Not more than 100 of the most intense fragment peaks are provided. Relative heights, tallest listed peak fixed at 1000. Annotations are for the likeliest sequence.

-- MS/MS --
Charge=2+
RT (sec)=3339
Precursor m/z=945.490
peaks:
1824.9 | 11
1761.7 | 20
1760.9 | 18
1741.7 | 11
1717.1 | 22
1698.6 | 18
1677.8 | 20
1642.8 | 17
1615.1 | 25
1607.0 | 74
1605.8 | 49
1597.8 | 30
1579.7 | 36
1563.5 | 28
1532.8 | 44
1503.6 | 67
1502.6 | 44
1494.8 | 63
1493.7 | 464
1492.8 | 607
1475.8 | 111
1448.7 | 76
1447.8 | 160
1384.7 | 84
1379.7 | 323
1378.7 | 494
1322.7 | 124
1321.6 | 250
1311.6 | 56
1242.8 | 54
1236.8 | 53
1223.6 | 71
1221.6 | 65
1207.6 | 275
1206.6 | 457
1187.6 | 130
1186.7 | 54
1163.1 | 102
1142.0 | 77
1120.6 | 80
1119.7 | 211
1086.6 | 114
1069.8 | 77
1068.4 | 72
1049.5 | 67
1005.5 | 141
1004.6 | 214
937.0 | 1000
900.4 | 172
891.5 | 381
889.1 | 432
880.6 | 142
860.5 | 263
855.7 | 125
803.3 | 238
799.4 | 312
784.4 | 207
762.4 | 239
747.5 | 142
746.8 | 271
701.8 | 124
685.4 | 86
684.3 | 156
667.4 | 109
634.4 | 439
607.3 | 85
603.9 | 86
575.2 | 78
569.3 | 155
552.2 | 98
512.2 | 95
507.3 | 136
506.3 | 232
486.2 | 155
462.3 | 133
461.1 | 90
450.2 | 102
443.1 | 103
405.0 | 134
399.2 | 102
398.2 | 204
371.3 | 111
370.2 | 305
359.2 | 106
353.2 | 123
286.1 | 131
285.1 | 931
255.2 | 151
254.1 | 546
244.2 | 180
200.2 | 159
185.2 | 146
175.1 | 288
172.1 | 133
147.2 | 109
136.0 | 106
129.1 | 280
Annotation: y_1 +R 175.1; y_3 +LA 359.2; y_4 +F 506.3; y_5 +Q 634.4; y_6 +K 762.4; y_7 +E 891.5; y_8 +L 1004.6; y_9 +D 1119.7; y_10 +S 1206.6; y_10 2+ 603.9; y_11 +D 1321.6; y_12 +G 1378.7; y_13 +N 1492.8; y_13 2+ 746.8; y_14 +I 1605.8; y_14 2+ 803.3; y_15 2+ +N 860.5; y_16 2+ +G 889.1; b_3 +IGN 285.1; b_4 +I 398.2; b_5 +N 512.2; b_6 +G 569.3; b_7 +D 684.3; b_13 1384.7; b_6-NH3 552.2; b_7-NH3 667.4; a_4 370.2; b_7 13C 685.4; y_8 13C 1005.5; y_9 13C 1120.6; y_10 13C 1207.6; y_11 13C 1322.7; y_12 13C 1379.7; y_13 13C 1493.7
Peptide matches: {"IGNINGDSDLEKQFLAR": "confident"}
Formula: C81H132N24O28
Monoisotopic mass: 1888.9643 Da
Share of listed intensity explained: 55%
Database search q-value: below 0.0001
Precursor neutral mass: 1888.965 Da
Residues the ladder does not order: L15-A16

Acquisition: Sample source (organism): Xenopus laevis. Conditions of this sample: material: egg extract; extract: biotinylated H3.3 N-terminal tail peptide pull-down, streptavidin beads. The protein sample was treated with trypsin for digestion. Mass spectrometer: Orbitrap Fusion. Fragmentation method: HCD. Fragments were measured at unit resolution, so match them within 0.5 m/z.